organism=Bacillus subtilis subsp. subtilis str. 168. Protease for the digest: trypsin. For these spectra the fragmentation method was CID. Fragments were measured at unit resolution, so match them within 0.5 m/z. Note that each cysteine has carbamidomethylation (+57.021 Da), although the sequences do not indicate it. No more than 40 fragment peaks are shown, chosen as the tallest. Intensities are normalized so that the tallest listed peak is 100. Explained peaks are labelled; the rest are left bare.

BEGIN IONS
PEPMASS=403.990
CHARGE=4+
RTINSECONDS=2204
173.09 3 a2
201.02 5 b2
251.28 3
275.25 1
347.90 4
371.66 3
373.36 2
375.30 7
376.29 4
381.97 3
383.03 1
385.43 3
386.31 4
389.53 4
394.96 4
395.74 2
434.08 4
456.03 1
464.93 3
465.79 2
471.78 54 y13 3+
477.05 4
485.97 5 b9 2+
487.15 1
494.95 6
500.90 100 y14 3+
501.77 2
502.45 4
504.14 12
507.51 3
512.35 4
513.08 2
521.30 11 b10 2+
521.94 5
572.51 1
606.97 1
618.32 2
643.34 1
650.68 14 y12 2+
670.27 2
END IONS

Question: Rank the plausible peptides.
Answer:
- ISLSIRATQAAPEKK (confidence 0.99)

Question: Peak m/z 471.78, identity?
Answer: m/z 471.78 is y13 3+: the last 13 residues (LSIRATQAAPEKK), charge 3+.

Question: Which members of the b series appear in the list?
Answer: b2, b9 and b10.

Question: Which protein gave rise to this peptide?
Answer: General stress protein 13 (yugI, P80870), residues 72 to 86.